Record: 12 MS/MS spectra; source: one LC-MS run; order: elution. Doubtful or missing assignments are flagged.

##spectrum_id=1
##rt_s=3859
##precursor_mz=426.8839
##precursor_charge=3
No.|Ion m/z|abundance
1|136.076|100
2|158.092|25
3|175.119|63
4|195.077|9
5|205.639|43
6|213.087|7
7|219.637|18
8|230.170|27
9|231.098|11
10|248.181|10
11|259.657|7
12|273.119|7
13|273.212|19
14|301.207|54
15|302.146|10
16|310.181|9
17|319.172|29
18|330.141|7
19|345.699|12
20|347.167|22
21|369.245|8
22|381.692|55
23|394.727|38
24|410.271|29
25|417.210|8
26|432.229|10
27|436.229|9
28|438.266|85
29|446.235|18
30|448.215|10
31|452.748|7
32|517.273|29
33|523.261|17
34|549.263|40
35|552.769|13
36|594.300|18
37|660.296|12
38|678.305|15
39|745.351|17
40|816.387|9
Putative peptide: [TMT6plex]-RC[Carbamidomethyl]TDAVGDR
Match confidence: confident
Close rivals: -
PTMs: a TMT 6/10/11-plex tag on the N-terminus and carbamidomethylation on C2; Monoisotopic mass: 1277.6349 Da; Intensity explained: 32%; Bonds covered: 4 of 8; Protein match: Complement component C9 (C9, P02748); Residues whose order the peaks leave open: R1-D4, G7-D8
Peaks accounted for: y(1)-NH3 = 158.092; y(1) = 175.119; intact tag = 230.170; y(2)-NH3 = 273.119; y(3)-NH3 = 330.141; y(3) = 347.167; b(4)(2+) = 381.692; b(5)(2+) = 417.210; y(4) = 446.235; y(5) = 517.273; b(8)(2+) = 552.769; b(4)-NH3 = 745.351; b(5)-NH3 = 816.387

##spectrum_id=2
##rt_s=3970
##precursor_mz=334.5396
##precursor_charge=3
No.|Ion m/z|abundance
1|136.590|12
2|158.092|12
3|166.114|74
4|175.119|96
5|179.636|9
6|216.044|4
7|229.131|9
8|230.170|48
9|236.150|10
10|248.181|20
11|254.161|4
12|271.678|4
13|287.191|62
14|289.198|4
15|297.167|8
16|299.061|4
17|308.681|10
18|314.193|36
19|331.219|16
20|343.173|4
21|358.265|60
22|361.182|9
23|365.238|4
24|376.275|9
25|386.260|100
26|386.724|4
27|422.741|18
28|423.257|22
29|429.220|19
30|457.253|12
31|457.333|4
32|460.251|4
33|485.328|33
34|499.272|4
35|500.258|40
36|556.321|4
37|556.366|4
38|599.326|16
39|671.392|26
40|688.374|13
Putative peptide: [TMT6plex]-GVVADRR
Match confidence: confident
Close rivals: -
PTMs: a TMT 6/10/11-plex tag on the N-terminus; Monoisotopic mass: 1000.5981 Da; Intensity explained: 78%; Bonds covered: 6 of 6; Protein match: Galactoside alpha-(1,2)-fucosyltransferase 2 (FUT2, Q10981); Residues whose order the peaks leave open: none
Peaks accounted for: y(1)-NH3 = 158.092; y(2)(2+) = 166.114; y(1) = 175.119; intact tag = 230.170; b(1) = 287.191; y(5)(2+) = 308.681; y(2)-NH3 = 314.193; y(2) = 331.219; internal ADR = 343.173; a(2) = 358.265; b(2) = 386.260; y(3)-NH3 = 429.220; a(3) = 457.333; b(3) = 485.328; y(4)-H2O = 499.272; y(4)-NH3 = 500.258; b(4) = 556.366; y(5)-NH3 = 599.326; b(5) = 671.392

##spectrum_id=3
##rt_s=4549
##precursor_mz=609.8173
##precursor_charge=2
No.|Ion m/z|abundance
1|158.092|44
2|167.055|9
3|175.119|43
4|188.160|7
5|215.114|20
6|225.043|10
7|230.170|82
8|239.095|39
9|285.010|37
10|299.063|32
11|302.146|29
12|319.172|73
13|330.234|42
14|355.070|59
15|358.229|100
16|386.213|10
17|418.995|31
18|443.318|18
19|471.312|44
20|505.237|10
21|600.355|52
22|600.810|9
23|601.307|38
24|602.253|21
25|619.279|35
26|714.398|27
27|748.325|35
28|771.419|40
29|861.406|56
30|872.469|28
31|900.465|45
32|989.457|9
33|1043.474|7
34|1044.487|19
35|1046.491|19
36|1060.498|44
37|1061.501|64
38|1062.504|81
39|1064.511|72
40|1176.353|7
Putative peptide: [TMT6plex]-QIENGESGR
Match confidence: confident
Close rivals: -
PTMs: a TMT 6/10/11-plex tag on the N-terminus; Monoisotopic mass: 1217.6203 Da; Intensity explained: 62%; Bonds covered: 7 of 8; Protein match: Ubiquitin carboxyl-terminal hydrolase 11 (USP11, P51784); Residues whose order the peaks leave open: S7-G8
Peaks accounted for: y(1)-NH3 = 158.092; y(1) = 175.119; y(2)-NH3 = 215.114; intact tag = 230.170; y(3)-NH3 = 302.146; y(3) = 319.172; a(1) = 330.234; b(1) = 358.229; a(2) = 443.318; b(2) = 471.312; y(5) = 505.237; b(3) = 600.355; p-H2O(2+) = 600.810; p-NH3(2+) = 601.307; y(6)-NH3 = 602.253; y(6) = 619.279; b(4) = 714.398; y(7) = 748.325; b(5) = 771.419; y(8) = 861.406; a(6) = 872.469; b(6) = 900.465

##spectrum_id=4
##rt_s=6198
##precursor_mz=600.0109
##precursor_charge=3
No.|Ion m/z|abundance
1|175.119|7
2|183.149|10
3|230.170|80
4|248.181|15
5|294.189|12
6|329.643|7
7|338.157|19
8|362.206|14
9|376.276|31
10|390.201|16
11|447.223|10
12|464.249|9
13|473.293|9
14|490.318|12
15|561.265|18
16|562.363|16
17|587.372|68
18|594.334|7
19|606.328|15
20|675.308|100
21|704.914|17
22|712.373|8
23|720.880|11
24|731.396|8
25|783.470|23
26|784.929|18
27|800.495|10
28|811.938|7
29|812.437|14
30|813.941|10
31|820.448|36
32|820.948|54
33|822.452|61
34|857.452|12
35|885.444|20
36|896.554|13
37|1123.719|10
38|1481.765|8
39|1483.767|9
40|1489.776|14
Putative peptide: [TMT6plex]-C[Carbamidomethyl]GNNPLIGRPNK[TMT6plex]
Match confidence: confident
Close rivals: -
PTMs: a TMT 6/10/11-plex tag on the N-terminus, carbamidomethylation on C1 and a TMT 6/10/11-plex tag on K12; Monoisotopic mass: 1797.0085 Da; Intensity explained: 61%; Bonds covered: 9 of 11; Protein match: RNA helicase aquarius (AQR, O60306); Residues whose order the peaks leave open: P5-L6, G8-R9
Peaks accounted for: intact tag = 230.170; y(3)(2+) = 294.189; a(1) = 362.206; y(1) = 376.276; b(1) = 390.201; b(2) = 447.223; y(2)-NH3 = 473.293; y(2) = 490.318; b(3) = 561.265; y(8)(2+) = 562.363; y(3) = 587.372; p-NH3(3+) = 594.334; b(9)(2+) = 606.328; b(4) = 675.308; y(11)(2+) = 704.914; y(5)-NH3 = 783.470; y(5) = 800.495; a(6) = 857.452; b(6) = 885.444; y(6)-NH3 = 896.554; y(8) = 1123.719

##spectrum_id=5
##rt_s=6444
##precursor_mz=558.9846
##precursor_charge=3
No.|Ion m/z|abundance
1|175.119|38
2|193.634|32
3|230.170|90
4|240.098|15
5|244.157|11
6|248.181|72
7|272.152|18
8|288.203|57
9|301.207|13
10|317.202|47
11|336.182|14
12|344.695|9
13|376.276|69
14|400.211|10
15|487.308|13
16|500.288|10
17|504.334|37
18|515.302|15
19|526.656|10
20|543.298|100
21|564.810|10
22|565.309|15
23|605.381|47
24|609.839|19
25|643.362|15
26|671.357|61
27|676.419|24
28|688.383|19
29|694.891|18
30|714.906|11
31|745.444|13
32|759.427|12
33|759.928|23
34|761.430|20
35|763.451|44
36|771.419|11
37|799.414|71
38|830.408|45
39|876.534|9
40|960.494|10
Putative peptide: [TMT6plex]-SPEQQLSATQK[TMT6plex]
Match confidence: confident
Close rivals: -
PTMs: a TMT 6/10/11-plex tag on the N-terminus and a TMT 6/10/11-plex tag on K11; Monoisotopic mass: 1673.9354 Da; Intensity explained: 58%; Bonds covered: 9 of 10; Protein match: Importin subunit alpha-5 (KPNA1, P52294); Residues whose order the peaks leave open: P2-E3
Peaks accounted for: intact tag = 230.170; y(2)-NH3(2+) = 244.157; b(1) = 317.202; y(1) = 376.276; y(2)-NH3 = 487.308; y(2) = 504.334; a(3) = 515.302; b(3) = 543.298; y(3) = 605.381; a(4) = 643.362; b(4) = 671.357; y(4) = 676.419; y(5)-H2O = 745.444; y(5) = 763.451; a(5) = 771.419; b(5) = 799.414; y(6) = 876.534

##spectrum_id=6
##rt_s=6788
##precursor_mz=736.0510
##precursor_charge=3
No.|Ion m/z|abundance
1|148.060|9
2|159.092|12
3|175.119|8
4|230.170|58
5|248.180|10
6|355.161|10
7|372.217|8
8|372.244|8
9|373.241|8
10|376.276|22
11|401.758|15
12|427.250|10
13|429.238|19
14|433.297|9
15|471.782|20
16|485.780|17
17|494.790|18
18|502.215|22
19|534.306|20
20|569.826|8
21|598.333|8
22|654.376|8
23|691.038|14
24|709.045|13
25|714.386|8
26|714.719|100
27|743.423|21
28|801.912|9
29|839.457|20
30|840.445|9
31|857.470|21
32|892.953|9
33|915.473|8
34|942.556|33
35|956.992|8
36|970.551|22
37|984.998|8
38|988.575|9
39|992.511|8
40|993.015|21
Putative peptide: [TMT6plex]-M[Oxidation]NINGQWEGEVNGRK[TMT6plex]
Match confidence: probable
Close rivals: -
PTMs: a TMT 6/10/11-plex tag on the N-terminus, oxidation on M1 and a TMT 6/10/11-plex tag on K15; Monoisotopic mass: 2205.1366 Da; Intensity explained: 46%; Bonds covered: 5 of 14; Protein match: Crk-like protein (CRKL, P46109); Residues whose order the peaks leave open: N2-I3, N4-E8, G9-E10, V11-R14
Peaks accounted for: imm(W) = 159.092; intact tag = 230.170; y(1) = 376.276; y(5)(2+) = 401.758; b(2)-CH4SO = 427.250; y(7)-H2O(2+) = 485.780; y(7)(2+) = 494.790; b(4)-CH4SO = 654.376; p-CH4SO(3+) = 714.719; y(12)(2+) = 801.912; b(6)-CH4SO = 839.457; y(14)(2+) = 915.473; y(7) = 988.575

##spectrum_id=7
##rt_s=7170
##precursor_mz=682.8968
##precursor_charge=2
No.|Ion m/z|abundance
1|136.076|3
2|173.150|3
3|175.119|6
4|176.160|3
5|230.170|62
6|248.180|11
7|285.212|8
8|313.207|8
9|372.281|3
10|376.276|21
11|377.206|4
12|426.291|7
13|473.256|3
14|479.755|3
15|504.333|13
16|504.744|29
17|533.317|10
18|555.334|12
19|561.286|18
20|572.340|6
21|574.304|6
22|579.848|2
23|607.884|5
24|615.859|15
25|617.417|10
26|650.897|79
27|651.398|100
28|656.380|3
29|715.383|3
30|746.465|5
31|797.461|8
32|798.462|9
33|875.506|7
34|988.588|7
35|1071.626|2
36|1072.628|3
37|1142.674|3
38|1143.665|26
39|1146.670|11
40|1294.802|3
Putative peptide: [TMT6plex]-M[Oxidation]LEEIQK[TMT6plex]
Match confidence: possible
Close rivals: [TMT6plex]-M[Oxidation]IEELQK[TMT6plex] (possible)
These differ only by I and L, which have the same mass.
Peaks accounted for for the first candidate: intact tag = 230.170; y(1) = 376.276; b(1) = 377.206; b(2)-CH4SO = 426.291; y(2) = 504.333; b(3)-CH4SO = 555.334; y(3) = 617.417; p-CH4SO(2+) = 650.897; p-CH4SO(2+) M+1 = 651.398; y(4) = 746.465; b(5)-CH4SO = 797.461; b(5)-CH4SO M+1 = 798.462; y(5) = 875.506; y(6) = 988.588

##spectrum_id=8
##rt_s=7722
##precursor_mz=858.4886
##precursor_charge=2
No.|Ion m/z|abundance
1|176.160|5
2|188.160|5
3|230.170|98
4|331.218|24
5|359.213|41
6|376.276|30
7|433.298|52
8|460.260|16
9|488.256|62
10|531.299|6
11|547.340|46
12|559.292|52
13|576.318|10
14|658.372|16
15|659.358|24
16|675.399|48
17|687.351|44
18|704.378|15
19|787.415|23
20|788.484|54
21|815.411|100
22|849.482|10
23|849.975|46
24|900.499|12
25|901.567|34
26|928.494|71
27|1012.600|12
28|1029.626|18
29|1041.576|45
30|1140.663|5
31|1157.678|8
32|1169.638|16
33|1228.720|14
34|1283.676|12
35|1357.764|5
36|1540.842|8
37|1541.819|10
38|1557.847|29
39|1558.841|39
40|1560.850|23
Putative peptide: [TMT6plex]-EEAQQLLQNGK[TMT6plex]
Match confidence: confident
Close rivals: -
PTMs: a TMT 6/10/11-plex tag on the N-terminus and a TMT 6/10/11-plex tag on K11; Monoisotopic mass: 1714.9619 Da; Intensity explained: 88%; Bonds covered: 10 of 10; Protein match: Laminin subunit gamma-2 (LAMC2, Q13753); Residues whose order the peaks leave open: none
Peaks accounted for: intact tag = 230.170; a(1) = 331.218; b(1) = 359.213; y(1) = 376.276; y(2) = 433.298; a(2) = 460.260; b(2) = 488.256; a(3) = 531.299; y(3) = 547.340; b(3) = 559.292; y(4)-NH3 = 658.372; a(4) = 659.358; y(4) = 675.399; b(4) = 687.351; a(5) = 787.415; y(5) = 788.484; b(5) = 815.411; p-H2O(2+) = 849.482; p-NH3(2+) = 849.975; a(6) = 900.499; y(6) = 901.567; b(6) = 928.494; y(7)-NH3 = 1012.600; y(7) = 1029.626; b(7) = 1041.576; y(8)-NH3 = 1140.663; y(8) = 1157.678; b(8) = 1169.638; y(9) = 1228.720; b(9) = 1283.676; y(10) = 1357.764

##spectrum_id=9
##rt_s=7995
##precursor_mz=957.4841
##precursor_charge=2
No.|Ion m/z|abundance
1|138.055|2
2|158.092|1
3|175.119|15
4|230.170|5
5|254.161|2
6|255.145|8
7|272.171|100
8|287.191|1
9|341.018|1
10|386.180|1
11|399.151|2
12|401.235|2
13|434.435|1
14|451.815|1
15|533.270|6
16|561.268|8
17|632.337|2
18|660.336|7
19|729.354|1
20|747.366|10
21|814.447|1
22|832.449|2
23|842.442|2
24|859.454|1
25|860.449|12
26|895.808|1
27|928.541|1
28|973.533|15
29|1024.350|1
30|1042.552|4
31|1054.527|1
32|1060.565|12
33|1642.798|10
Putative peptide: [TMT6plex]-GNC[Carbamidomethyl]VSLLSPSPEGDPR
Match confidence: confident
Close rivals: -
PTMs: a TMT 6/10/11-plex tag on the N-terminus and carbamidomethylation on C3; Monoisotopic mass: 1912.9516 Da; Intensity explained: 94%; Bonds covered: 10 of 15; Protein match: Endoglin (ENG, P17813); Residues whose order the peaks leave open: P9-D14
Peaks accounted for: y(1)-NH3 = 158.092; y(1) = 175.119; intact tag = 230.170; y(2)-H2O = 254.161; y(2)-NH3 = 255.145; y(2) = 272.171; b(1) = 287.191; internal PEGD = 399.151; b(2) = 401.235; a(3) = 533.270; b(3) = 561.268; a(4) = 632.337; b(4) = 660.336; b(5)-H2O = 729.354; b(5) = 747.366; a(6) = 832.449; b(6)-H2O = 842.442; b(6) = 860.449; b(7) = 973.533; b(8)-H2O = 1042.552; b(8) = 1060.565; b(14) = 1642.798

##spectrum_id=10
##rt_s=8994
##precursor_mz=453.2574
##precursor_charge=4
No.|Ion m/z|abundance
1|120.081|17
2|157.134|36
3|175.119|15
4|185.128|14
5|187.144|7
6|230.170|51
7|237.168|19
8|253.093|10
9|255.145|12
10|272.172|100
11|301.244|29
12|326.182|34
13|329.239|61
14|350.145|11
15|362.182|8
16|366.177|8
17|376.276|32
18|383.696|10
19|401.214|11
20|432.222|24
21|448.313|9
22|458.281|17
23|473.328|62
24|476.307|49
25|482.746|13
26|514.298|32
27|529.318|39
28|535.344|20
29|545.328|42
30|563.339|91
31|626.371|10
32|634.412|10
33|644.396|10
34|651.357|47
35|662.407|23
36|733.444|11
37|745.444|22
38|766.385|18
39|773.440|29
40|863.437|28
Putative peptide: [TMT6plex]-VFSVAITPDHLEPR
Match confidence: confident
Close rivals: -
PTMs: a TMT 6/10/11-plex tag on the N-terminus; Monoisotopic mass: 1808.9988 Da; Intensity explained: 77%; Bonds covered: 13 of 13; Protein match: Collagen alpha-1(VI) chain (COL6A1, P12109); Residues whose order the peaks leave open: none
Peaks accounted for: imm(F) = 120.081; internal AI-CO = 157.134; y(1) = 175.119; internal AI = 185.128; intact tag = 230.170; internal DH = 253.093; y(2)-NH3 = 255.145; y(2) = 272.172; a(1) = 301.244; y(5)(2+) = 326.182; b(1) = 329.239; internal PDH = 350.145; internal DHL = 366.177; y(6)(2+) = 383.696; y(3) = 401.214; y(7)(2+) = 432.222; a(2) = 448.313; b(2) = 476.307; y(8)(2+) = 482.746; y(4) = 514.298; a(3) = 535.344; b(3)-H2O = 545.328; b(3) = 563.339; a(4) = 634.412; b(4)-H2O = 644.396; y(5) = 651.357; b(4) = 662.407; b(5) = 733.444; y(6) = 766.385; y(7) = 863.437

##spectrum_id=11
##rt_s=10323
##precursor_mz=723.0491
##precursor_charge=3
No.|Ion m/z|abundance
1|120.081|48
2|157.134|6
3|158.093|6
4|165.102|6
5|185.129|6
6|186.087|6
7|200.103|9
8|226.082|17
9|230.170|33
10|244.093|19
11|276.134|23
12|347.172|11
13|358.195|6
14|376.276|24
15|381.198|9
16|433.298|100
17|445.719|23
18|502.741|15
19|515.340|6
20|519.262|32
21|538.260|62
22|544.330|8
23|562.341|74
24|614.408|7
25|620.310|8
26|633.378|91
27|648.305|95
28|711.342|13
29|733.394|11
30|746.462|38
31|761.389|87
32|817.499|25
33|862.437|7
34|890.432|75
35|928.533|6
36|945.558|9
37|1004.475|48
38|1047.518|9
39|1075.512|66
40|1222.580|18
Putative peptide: [TMT6plex]-SSDEIENAFQALAEGK[TMT6plex]
Match confidence: confident
Close rivals: -
PTMs: a TMT 6/10/11-plex tag on the N-terminus and a TMT 6/10/11-plex tag on K16; Monoisotopic mass: 2166.1210 Da; Intensity explained: 87%; Bonds covered: 13 of 15; Protein match: Spectrin alpha chain, erythrocytic 1 (SPTA1, P02549); Residues whose order the peaks leave open: S1-D3
Peaks accounted for: imm(F) = 120.081; internal AL-CO = 157.134; internal NA-CO = 158.093; internal AL = 185.129; internal NA = 186.087; internal QA = 200.103; internal EN-H2O = 226.082; intact tag = 230.170; internal EN = 244.093; internal FQ = 276.134; internal AFQ = 347.172; y(1) = 376.276; y(2) = 433.298; b(3) = 519.262; y(3)-H2O = 544.330; y(3) = 562.341; a(4) = 620.310; y(4) = 633.378; b(4) = 648.305; a(5) = 733.394; y(5) = 746.462; b(5) = 761.389; y(6) = 817.499; a(6) = 862.437; b(6) = 890.432; y(7)-NH3 = 928.533; y(7) = 945.558; b(7) = 1004.475; a(8) = 1047.518; b(8) = 1075.512; b(9) = 1222.580

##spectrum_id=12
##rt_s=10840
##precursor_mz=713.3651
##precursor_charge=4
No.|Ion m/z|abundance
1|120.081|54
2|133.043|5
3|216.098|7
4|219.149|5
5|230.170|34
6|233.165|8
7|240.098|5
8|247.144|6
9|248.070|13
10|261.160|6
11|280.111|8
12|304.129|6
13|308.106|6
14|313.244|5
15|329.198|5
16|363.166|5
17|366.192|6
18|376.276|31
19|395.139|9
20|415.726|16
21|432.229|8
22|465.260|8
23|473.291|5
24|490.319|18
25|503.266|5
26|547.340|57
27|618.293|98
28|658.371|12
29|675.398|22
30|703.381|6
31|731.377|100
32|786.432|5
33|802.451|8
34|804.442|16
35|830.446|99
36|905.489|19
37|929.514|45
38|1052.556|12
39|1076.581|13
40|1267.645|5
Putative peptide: [TMT6plex]-SDADLVVFLSC[Carbamidomethyl]FSQFTEQGNK[TMT6plex]
Match confidence: confident
Close rivals: -
PTMs: a TMT 6/10/11-plex tag on the N-terminus, carbamidomethylation on C11 and a TMT 6/10/11-plex tag on K21; Monoisotopic mass: 2849.4311 Da; Intensity explained: 94%; Bonds covered: 15 of 20; Protein match: 2'-5'-oligoadenylate synthase 3 (OAS3, Q9Y6K5); Residues whose order the peaks leave open: S1-D2, L9-F12, S13-Q14
Peaks accounted for: imm(F) = 120.081; imm(C(cam)) = 133.043; internal SQ = 216.098; internal VF-CO = 219.149; intact tag = 230.170; internal FL-CO = 233.165; internal VF = 247.144; internal SC[Carbamidomethyl] = 248.070; internal FL = 261.160; internal C[Carbamidomethyl]F-CO = 280.111; internal C[Carbamidomethyl]F = 308.106; internal FSQ = 363.166; y(1) = 376.276; internal SC[Carbamidomethyl]F = 395.139; b(2) = 432.229; y(2)-NH3 = 473.291; y(2) = 490.319; b(3) = 503.266; y(3) = 547.340; b(4) = 618.293; y(4)-NH3 = 658.371; y(4) = 675.398; a(5) = 703.381; b(5) = 731.377; y(5)-H2O = 786.432; a(6) = 802.451; y(5) = 804.442; b(6) = 830.446; y(6) = 905.489; b(7) = 929.514; y(7) = 1052.556; b(8) = 1076.581; y(9) = 1267.645

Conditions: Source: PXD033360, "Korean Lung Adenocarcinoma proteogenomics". The sample was prepared from Homo sapiens. Proteogenomic study of lung adenocarcinoma in never-smokers lacking EGFR and ALK alterations, integrating genome, transcriptome and TMT-based proteome and phosphoproteome of tumors and adjacent normal tissue. Tumors were classified into proliferation, immune, angiogenesis and metabolism subgroups with distinct outcomes. Each run is one high-pH fraction of a TMT 10-plex set mixing several patients' samples. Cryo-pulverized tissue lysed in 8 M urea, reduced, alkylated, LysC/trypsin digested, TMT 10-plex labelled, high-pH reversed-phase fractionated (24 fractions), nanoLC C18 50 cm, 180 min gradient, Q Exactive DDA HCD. Sample details: material: lung tissue; clinical group: never-smoker lung adenocarcinoma without EGFR or ALK alteration; extract: tryptic peptides, high-pH reversed-phase fraction, global proteome; fraction: 11. Digestion of the proteins employed trypsin. The peptide ions were fragmented by HCD; the mass spectrometer was Q Exactive.